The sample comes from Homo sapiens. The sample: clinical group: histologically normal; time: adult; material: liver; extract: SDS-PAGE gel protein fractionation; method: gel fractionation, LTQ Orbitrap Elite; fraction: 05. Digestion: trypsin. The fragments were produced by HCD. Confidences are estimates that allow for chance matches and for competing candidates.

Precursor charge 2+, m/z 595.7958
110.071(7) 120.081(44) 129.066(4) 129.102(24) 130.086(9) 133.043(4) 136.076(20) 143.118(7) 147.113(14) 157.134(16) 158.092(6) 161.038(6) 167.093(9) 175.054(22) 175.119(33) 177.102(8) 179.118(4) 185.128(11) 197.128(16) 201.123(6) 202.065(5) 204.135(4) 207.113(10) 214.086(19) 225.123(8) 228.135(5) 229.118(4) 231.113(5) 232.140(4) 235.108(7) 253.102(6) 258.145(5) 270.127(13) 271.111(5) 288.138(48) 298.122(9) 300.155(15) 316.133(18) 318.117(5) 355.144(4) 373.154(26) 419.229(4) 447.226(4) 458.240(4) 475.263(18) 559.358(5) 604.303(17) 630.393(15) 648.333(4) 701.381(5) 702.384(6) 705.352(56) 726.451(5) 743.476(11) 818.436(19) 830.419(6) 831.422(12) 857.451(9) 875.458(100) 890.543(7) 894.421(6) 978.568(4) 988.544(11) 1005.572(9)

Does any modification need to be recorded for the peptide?
Yes: acetylation on the N-terminus and carbamidomethylation on C1.

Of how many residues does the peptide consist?
Length: 10 residues.

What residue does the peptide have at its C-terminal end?
Arginine, i.e. R.

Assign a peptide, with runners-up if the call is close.
(+42.01)-C(+57.02)LGLTEAQTR
How sure: 99%
Could also be: none

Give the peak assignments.
ion	m/z
imm C(cam)	133.043
y1-17	158.092
a1	175.054
y1	175.119
a2	288.138
b2-18	298.122
b2	316.133
b3-18	355.144
b3	373.154
y4-17	458.240
y4	475.263
y5	604.303
y6	705.352
y7	818.436
y8-18	857.451
y8	875.458
y9	988.544